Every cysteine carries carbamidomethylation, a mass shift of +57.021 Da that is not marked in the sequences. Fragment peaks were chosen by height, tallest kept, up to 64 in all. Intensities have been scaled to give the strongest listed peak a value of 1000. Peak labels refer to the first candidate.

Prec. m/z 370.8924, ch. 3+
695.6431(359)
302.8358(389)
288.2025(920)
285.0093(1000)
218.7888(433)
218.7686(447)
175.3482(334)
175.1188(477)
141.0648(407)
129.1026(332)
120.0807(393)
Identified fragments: 175.1188 y1 +R, 288.2025 y2 +L
Peptide candidates:
1. VLLRPEDLR, probability 90%
Modifications: none | Molecular formula: C49H87N15O14 | Precursor mass error: -0.3 ppm | Share of listed intensity explained: 25% | Cleavages seen: 2 of 8 | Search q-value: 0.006 | Organism: Proteus mirabilis | Neutral mass: 1109.655 Da

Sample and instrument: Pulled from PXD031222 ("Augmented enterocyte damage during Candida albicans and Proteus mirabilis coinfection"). Species in the dataset: Candida albicans and Proteus mirabilis HI4320. Sample details: strain: HI4320; medium: KBM cell culture medium; treatment: none (unconditioned medium); time: 5 h. The sample was digested using trypsin. The peptides were measured on Q Exactive HF.